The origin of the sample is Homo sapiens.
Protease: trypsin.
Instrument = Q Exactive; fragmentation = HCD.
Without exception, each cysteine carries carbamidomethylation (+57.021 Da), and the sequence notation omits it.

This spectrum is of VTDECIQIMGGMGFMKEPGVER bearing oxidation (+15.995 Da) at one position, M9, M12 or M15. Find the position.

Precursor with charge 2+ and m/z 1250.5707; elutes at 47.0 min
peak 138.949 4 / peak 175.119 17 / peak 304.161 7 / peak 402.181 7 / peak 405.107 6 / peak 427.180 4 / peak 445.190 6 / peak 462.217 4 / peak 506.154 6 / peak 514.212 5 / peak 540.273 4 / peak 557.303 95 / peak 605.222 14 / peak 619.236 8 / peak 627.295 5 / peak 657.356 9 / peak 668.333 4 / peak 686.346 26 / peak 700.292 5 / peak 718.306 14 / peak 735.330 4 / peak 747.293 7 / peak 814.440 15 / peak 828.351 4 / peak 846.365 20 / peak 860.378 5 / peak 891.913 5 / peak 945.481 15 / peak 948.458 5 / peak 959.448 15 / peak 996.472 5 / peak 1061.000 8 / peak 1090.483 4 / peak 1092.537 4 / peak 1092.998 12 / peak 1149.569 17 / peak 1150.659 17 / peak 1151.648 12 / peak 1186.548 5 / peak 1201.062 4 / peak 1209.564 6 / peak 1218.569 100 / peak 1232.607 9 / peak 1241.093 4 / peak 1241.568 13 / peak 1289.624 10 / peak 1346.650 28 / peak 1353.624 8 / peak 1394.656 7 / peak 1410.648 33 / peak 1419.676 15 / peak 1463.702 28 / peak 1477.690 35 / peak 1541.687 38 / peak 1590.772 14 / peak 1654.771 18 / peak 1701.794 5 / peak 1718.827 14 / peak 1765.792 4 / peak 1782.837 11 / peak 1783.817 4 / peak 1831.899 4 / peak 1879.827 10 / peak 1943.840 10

The modification is assigned to M12: VTDECIQIMGGM[Oxidation]GFMKEPGVER. A modification at M12 accounts for y12 at 1353.624 and y13 at 1410.648, whereas one at M9 does not. Modification at M12 explains y8 at 945.481 and y10 at 1149.569; modification at M15 does not.

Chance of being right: 99%
Marked peaks: 175.12 (y1), 304.16 (y2), 402.18 (internal CIQ), 405.11 (internal DEC), 427.18 (b4-H2O), 445.19 (b4), 506.15 (internal TDEC), 540.27 (y5-NH3), 557.30 (y5), 605.22 (b5), 668.33 (y6-H2O), 686.35 (y6), 700.29 (b6-H2O), 718.31 (b6), 814.44 (y7), 828.35 (b7-H2O), 846.37 (b7), 891.91 (y16++), 945.48 (y8), 948.46 (y17++), 959.45 (b8), 1061.00 (y19-CH4SO++), 1090.48 (b9), 1093.00 (y19++), 1149.57 (y10), 1218.57 (precursor-CH4SO++), 1232.61 (y11-CH4SO), 1241.57 (precursor-H2O++), 1289.62 (y12-CH4SO), 1346.65 (y13-CH4SO), 1353.62 (y12), 1410.65 (y13), 1477.69 (y14-CH4SO), 1541.69 (y14), 1590.77 (y15-CH4SO), 1654.77 (y15), 1718.83 (y16-CH4SO), 1765.79 (y16-NH3), 1782.84 (y16), 1879.83 (b17-CH4SO), 1943.84 (b17)